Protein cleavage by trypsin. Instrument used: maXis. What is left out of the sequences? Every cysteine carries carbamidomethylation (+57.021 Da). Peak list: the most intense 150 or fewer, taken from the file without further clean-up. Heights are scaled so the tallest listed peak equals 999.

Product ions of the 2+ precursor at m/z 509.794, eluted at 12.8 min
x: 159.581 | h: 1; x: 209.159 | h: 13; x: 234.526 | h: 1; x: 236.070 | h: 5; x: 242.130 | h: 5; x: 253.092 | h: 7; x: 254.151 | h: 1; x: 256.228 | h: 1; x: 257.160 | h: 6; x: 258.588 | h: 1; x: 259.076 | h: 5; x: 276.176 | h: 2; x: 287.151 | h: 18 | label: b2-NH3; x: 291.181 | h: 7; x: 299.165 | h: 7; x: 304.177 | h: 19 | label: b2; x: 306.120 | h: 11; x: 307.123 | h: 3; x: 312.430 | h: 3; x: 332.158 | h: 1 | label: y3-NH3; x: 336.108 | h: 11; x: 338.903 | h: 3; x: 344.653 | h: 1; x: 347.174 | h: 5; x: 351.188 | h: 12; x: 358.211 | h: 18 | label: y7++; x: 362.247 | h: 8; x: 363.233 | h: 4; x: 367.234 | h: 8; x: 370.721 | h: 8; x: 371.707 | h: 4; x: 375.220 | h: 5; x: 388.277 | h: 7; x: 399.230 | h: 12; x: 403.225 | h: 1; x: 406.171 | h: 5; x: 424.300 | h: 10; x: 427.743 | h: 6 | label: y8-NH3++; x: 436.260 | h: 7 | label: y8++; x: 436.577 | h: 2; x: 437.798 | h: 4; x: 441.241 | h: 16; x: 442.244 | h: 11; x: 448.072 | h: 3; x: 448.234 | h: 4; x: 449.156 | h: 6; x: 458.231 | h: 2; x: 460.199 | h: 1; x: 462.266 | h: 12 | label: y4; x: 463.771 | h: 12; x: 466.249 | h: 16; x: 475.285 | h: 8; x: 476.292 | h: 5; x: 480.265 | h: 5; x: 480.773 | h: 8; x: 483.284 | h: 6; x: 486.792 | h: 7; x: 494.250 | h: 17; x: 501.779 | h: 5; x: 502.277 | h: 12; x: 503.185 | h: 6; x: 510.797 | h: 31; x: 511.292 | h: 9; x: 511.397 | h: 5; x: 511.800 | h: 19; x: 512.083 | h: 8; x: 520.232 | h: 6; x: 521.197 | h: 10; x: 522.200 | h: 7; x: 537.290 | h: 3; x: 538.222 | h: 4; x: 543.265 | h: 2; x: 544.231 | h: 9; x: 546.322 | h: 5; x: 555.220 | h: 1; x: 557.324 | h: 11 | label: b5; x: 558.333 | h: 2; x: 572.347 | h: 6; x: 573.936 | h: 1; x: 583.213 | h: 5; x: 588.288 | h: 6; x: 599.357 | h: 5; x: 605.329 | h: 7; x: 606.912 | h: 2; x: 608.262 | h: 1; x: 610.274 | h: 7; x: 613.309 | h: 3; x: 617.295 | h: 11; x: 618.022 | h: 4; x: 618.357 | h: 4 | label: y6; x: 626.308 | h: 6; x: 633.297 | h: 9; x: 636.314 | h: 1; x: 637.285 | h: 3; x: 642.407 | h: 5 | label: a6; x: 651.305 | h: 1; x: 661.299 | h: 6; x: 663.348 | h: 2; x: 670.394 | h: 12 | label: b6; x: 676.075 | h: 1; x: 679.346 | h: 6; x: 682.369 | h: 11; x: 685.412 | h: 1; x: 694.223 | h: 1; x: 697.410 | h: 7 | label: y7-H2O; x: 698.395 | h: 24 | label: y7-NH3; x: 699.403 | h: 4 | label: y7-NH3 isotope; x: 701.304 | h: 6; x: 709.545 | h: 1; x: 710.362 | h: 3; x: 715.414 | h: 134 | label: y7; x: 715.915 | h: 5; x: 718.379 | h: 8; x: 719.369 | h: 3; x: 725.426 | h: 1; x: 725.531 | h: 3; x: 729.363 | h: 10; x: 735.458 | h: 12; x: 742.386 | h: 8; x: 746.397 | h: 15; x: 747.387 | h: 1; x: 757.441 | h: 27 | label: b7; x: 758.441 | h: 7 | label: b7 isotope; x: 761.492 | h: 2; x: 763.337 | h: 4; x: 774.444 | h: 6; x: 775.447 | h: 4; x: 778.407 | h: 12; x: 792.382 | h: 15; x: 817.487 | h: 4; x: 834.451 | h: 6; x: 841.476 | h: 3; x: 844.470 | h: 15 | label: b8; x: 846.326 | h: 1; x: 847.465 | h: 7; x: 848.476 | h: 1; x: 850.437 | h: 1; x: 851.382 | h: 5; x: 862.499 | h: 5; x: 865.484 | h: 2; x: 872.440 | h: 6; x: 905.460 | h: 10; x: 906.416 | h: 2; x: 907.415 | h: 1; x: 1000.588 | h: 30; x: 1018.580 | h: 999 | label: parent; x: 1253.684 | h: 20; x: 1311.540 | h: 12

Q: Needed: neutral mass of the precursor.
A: The m/z less the proton mass (1.00728), all multiplied by 2, is 1017.573 Da.

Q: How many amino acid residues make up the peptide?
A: Its length is 9 residues.

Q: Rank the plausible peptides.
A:
#1 FRPGVLSSR [0.99]

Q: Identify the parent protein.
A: Inter-alpha-trypsin inhibitor heavy chain H4 (ITIH4, Q14624), residues 660 to 668.